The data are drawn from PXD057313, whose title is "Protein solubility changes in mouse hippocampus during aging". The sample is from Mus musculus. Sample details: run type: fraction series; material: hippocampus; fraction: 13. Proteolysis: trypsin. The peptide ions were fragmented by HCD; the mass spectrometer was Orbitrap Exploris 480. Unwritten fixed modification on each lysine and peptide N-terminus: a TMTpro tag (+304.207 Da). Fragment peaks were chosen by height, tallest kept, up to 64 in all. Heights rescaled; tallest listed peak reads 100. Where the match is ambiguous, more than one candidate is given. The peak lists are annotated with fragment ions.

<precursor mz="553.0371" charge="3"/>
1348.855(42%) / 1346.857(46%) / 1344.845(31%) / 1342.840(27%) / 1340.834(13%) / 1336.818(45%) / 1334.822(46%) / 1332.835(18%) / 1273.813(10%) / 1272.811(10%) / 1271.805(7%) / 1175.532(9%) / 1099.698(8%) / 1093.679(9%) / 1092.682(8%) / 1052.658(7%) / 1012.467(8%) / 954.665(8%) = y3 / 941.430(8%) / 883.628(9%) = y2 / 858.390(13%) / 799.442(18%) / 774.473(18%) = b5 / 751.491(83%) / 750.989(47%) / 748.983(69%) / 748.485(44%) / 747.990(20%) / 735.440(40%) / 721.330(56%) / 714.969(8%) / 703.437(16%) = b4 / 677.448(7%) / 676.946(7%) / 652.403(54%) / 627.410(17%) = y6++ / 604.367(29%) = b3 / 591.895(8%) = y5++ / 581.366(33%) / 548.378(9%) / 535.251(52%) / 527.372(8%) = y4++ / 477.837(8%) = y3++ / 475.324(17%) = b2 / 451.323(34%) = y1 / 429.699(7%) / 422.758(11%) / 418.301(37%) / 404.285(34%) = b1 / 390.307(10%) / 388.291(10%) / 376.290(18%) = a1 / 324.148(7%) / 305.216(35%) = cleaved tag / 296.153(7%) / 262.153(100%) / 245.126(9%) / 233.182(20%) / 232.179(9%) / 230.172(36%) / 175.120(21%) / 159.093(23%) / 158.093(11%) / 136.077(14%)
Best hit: VAEVAKK
Chance of being right: 90%
Modifications: only the fixed ones | Calculated mass: 1656.0756 Da | Precursor mass error: +8.4 ppm | Bonds covered: 6 of 6 | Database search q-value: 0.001 | Protein match: Hydroxymethylglutaryl-CoA lyase, mitochondrial (Hmgcl, P38060) | Protein's organism: Mus musculus | Precursor neutral mass: 1656.089 Da | Stretches of unproven order: none